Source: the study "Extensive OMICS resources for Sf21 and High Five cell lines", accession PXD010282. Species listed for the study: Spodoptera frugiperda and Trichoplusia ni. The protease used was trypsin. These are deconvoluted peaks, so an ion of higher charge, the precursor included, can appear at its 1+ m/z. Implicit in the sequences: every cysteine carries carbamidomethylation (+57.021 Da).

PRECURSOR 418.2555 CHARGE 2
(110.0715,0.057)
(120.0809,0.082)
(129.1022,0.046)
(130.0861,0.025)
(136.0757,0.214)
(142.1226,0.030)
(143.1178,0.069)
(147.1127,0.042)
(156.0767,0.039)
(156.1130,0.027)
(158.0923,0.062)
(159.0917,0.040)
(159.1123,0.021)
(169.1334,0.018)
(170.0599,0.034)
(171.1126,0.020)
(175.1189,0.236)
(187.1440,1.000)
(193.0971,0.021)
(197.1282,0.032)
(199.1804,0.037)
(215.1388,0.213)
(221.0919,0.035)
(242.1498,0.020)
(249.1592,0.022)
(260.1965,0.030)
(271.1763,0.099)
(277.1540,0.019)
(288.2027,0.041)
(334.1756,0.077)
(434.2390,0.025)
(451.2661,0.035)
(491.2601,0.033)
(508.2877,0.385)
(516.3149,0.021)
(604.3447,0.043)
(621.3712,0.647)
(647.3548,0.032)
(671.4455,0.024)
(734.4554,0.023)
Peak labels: 175.1189 y1; 288.2027 y2; 451.2661 y3; 508.2877 y4; 621.3712 y5; 734.4554 y6; 215.1388 b2; 158.0923 y1-NH3; 271.1763 y2-NH3; 434.2390 y3-NH3; 491.2601 y4-NH3; 604.3447 y5-NH3; 197.1282 b2-H2O; 187.1440 a2; 143.1178 int(IG-CO); 171.1126 int(IG); 193.0971 int(GY-CO); 221.0919 int(GY); 249.1592 int(YL-CO); 277.1540 int(YL); 334.1756 int(IGY); 136.0757 imm(Y)
Possible peptides:
#1 TLIGYLR 0.90
Modifications: none
Molecular formula: C39H66N10O10
Share of listed intensity explained: 84%
Bonds covered: 6 of 6
Observed mass: 834.496 Da